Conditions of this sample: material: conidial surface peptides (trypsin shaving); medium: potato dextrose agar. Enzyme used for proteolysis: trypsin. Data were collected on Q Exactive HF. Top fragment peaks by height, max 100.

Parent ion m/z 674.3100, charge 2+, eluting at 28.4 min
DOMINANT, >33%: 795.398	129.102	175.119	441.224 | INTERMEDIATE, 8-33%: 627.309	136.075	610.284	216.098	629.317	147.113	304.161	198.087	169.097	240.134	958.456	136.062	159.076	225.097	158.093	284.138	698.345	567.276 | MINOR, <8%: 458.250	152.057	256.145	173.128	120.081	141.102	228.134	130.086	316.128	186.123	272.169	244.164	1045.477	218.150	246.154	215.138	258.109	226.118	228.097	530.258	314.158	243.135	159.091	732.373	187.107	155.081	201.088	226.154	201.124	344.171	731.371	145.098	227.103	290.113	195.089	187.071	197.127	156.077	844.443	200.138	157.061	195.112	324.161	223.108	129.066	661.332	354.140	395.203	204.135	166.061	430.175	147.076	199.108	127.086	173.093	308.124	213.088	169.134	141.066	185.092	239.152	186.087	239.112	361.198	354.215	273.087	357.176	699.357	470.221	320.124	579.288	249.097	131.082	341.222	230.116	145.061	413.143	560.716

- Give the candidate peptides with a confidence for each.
  * GSASSYPAPPEER: 99%

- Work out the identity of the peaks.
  [(136.075, "imm Y"), (145.061, "b2"), (158.093, "y1-17"), (175.119, "y1"), (198.087, "b3-18"), (216.098, "b3"), (304.161, "y2"), (530.258, "y4"), (610.284, "y5-17"), (627.309, "y5"), (698.345, "y6"), (795.398, "y7"), (958.456, "y8")]